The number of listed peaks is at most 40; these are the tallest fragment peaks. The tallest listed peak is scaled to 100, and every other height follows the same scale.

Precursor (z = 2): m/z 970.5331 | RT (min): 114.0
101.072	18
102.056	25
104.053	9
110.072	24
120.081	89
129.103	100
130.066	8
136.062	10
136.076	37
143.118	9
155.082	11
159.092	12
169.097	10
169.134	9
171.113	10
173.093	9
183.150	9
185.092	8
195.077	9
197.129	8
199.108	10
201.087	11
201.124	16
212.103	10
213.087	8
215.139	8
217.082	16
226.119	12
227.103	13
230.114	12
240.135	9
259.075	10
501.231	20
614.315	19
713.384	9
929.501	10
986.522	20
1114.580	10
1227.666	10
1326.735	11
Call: (+42.01)-TTQQIVLQGPGPWGFRL
Confidence: 90%
Mods: acetylation on the N-terminus | Error: +10.3 ppm | Matched intensity: 38% | Cleavages seen: 6 of 16 | Source protein: PDZ and LIM domain protein 1 (Pdlim1, O70400)
Explained peaks:
101.072	18 Q immonium
102.056	25 none
104.053	9 none
110.072	24 none
120.081	89 F immonium
129.103	100 none
130.066	8 none
136.062	10 none
136.076	37 none
143.118	9 none
155.082	11 none
159.092	12 W immonium
169.097	10 none
169.134	9 none
171.113	10 none
173.093	9 none
183.150	9 none
185.092	8 none
195.077	9 none
197.129	8 none
199.108	10 none
201.087	11 none
201.124	16 none
212.103	10 int(GPG)
213.087	8 none
215.139	8 none
217.082	16 none
226.119	12 none
227.103	13 b(2)-H2O
230.114	12 none
240.135	9 none
259.075	10 none
501.231	20 b(4)
614.315	19 b(5)
713.384	9 b(6)
929.501	10 y(8)
986.522	20 y(9)
1114.580	10 y(10)
1227.666	10 y(11)
1326.735	11 y(12)

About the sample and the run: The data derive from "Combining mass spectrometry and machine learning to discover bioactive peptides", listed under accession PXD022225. The sample analysed here came from Mus musculus. Recorded for this sample: material: brain; strain: C57BL/KS; genotype: Lepr db/+; health: lean control; time: age 15 weeks. The peptides were not produced by a protease digestion step. Fragmentation was carried out by HCD.